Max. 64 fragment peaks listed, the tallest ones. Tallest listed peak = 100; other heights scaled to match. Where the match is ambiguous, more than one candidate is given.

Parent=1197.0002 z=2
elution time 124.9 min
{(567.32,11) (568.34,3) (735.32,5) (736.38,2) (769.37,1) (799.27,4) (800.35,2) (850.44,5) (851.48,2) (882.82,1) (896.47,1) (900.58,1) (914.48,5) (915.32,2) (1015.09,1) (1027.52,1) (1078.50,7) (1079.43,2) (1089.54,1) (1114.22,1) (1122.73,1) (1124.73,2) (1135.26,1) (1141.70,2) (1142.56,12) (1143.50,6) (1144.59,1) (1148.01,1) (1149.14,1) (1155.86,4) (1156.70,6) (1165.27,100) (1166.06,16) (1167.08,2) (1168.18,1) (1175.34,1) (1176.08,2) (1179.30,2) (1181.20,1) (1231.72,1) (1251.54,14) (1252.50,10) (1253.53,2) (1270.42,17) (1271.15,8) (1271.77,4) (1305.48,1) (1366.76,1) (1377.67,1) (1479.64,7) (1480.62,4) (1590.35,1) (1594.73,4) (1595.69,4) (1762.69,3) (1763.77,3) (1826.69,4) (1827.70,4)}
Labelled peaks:
y5: 567.32
y7: 769.37
y11: 1251.54
y13: 1479.64
y14: 1594.73
b5: 799.27
b6: 914.48
b7: 1027.52
b8: 1142.56
b14: 1826.69
y5 13C: 568.34
b5 13C: 800.35
b6 13C: 915.32
b8 13C: 1143.50
y11 13C: 1252.50
y13 13C: 1480.62
y14 13C: 1595.69
b14 13C: 1827.70
Best match: (tmt)-SM(ox)GYDDLDYGMMSDYGTAR
P(correct): 0.90
PTMs: a TMT 6/10/11-plex tag on the N-terminus and oxidation on M2 | Calculated monoisotopic mass: 2391.9860 Da | Precursor error: -0.1 ppm | Species: Homo sapiens | Residues the ladder does not order: S1-D5, Y9-M12, S13-D14, Y15-R19

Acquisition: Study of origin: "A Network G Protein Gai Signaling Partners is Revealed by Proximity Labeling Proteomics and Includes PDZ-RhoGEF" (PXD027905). Taxon: Homo sapiens. Cleavage enzyme: trypsin. Data were collected with CID fragmentation on Orbitrap Fusion. The fragment scans are low resolution (about ±0.5 m/z).